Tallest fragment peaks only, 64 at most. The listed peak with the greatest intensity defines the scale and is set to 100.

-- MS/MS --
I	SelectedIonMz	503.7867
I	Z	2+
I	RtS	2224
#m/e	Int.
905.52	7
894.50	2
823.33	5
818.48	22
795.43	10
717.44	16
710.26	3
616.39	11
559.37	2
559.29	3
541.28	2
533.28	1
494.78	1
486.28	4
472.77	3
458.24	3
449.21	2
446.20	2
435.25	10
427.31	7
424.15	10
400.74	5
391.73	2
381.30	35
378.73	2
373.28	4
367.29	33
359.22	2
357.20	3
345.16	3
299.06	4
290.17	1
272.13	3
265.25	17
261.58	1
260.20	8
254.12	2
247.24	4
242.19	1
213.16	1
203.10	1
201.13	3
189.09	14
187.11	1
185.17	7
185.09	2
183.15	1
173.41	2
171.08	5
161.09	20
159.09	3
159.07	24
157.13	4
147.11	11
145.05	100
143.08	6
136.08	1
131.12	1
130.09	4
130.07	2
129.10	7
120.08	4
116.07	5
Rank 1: TSKPDAFIK
Chance of being right: 0.95
Also possible: -
Modifications: none; Elemental formula: C46H75N11O14; Precursor mass error: +9.3 ppm; Intensity explained: 22%; Cleavages seen: 4 of 8; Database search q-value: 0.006; Taxon: Homo sapiens; Precursor neutral mass: 1005.559 Da
Matched peaks: 818.48 (y7), 161.09 (a2), 189.09 (b2), 147.11 (y1), 260.20 (y2), 905.52 (y8), 129.10 (y1-H2O), 400.74 (y7-H2O++), 171.08 (b2-H2O), 130.09 (y1-NH3), 120.08 (imm(F)), 242.19 (y2-H2O), 494.78 (precursor-H2O++)

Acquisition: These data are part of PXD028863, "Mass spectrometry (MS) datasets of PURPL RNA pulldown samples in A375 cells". The sample material stems from Homo sapiens. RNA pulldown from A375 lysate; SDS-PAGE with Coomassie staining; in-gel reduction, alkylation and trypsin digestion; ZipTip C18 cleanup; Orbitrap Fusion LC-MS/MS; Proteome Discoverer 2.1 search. Experimental condition: strain: A375; material: cell lysate; treatment: RNA pulldown bait EGFP RNA (control); extract: RNA pulldown, in-gel trypsin digest. enzyme=trypsin. Recorded with HCD fragmentation (instrument: Orbitrap Fusion).